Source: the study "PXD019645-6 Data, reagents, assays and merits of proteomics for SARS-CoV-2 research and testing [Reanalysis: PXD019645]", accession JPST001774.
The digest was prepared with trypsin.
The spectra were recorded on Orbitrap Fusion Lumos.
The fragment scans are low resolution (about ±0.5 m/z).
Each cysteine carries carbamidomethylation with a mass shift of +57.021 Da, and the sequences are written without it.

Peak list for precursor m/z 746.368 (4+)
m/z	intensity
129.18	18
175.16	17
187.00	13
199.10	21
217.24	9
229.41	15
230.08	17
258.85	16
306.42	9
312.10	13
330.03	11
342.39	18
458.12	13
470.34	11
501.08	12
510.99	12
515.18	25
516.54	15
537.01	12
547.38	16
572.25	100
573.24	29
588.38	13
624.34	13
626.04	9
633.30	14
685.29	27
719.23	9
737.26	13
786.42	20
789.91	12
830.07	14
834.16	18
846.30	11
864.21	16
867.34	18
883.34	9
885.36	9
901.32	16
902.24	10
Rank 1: DKELFACESAVKDFQSILDTLGGPGER - firm, 99%
Chemical formula: C129H204N34O45S; Monoisotopic mass: 2981.4441 Da; Share of listed intensity explained: 53%; Backbone bonds with an ion: 12 of 26; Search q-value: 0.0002; Observed mass: 2981.443 Da; Order not shown by the fragments: D1-E3, L4-F5, A6-C7, E8-V11, K12-Q15, S16-L18, P24-E26
Peak labels: y1 175.16, y4 458.12, y5 515.18, y6 572.25, y7 685.29, y8 786.42, y9 901.32, y16++ 867.34, b3++ 187.00, b5 633.30, b7 864.21, b11++ 626.04, b15++ 885.36, y9-H2O 883.34, b7-H2O 846.30, y6 M+1 573.24, y9 M+1 902.24